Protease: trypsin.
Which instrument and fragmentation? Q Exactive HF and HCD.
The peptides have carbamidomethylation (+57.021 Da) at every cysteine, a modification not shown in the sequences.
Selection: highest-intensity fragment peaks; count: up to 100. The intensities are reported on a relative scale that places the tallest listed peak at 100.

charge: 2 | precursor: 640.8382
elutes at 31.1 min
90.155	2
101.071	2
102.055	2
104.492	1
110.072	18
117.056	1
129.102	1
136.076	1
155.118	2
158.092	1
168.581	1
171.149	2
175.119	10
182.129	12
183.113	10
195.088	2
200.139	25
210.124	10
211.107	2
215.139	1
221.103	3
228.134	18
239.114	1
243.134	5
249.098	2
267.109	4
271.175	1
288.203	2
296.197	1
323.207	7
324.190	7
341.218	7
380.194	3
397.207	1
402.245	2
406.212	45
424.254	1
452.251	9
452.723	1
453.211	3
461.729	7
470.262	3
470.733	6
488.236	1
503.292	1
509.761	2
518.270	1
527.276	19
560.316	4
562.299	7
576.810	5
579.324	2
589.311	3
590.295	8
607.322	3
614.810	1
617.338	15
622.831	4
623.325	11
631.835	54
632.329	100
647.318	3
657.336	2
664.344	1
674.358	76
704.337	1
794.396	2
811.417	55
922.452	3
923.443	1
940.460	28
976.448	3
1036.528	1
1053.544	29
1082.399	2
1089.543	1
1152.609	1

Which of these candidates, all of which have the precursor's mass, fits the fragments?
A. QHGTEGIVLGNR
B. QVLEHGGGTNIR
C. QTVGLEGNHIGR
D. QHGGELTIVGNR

Option B. Number of matched b and y ions: 3 for A, 20 for B, 3 for C and 3 for D.

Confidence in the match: near certain, 99%
Annotation:
- y(1), 175.119
- y(2), 288.203
- y(3), 402.245
- y(4), 503.292
- y(5), 560.316
- y(6), 617.338
- y(7), 674.358
- y(8), 811.417
- y(8)²⁺, 406.212
- y(9), 940.460
- y(9)²⁺, 470.733
- y(10), 1053.544
- y(10)²⁺, 527.276
- y(11), 1152.609
- y(11)²⁺, 576.810
- b(2), 228.134
- b(3), 341.218
- b(4), 470.262
- b(5), 607.322
- b(6), 664.344
- y(1)-NH3, 158.092
- y(2)-NH3, 271.175
- y(7)-NH3, 657.336
- y(8)-NH3, 794.396
- y(8)-H2O²⁺, 397.207
- y(9)-H2O, 922.452
- y(9)-H2O²⁺, 461.729
- y(10)-H2O²⁺, 518.270
- b(2)-H2O, 210.124
- b(2)-NH3, 211.107
- b(3)-H2O, 323.207
- b(3)-NH3, 324.190
- b(4)-H2O, 452.251
- b(5)-H2O, 589.311
- b(5)-NH3, 590.295
- b(6)-NH3, 647.318
- b(7)-NH3, 704.337
- b(10)-NH3, 976.448
- b(10)-H2O²⁺, 488.236
- a(1), 101.071
- a(2), 200.139
- a(5), 579.324
- p-H2O²⁺, 631.835
- p-NH3²⁺, 632.329
- int(HG), 195.088
- int(LE-CO), 215.139
- int(EH-CO), 239.114
- int(LE), 243.134
- int(EH-H2O), 249.098
- int(EH), 267.109
- int(LEH), 380.194
- immonium E, 102.055
- immonium H, 110.072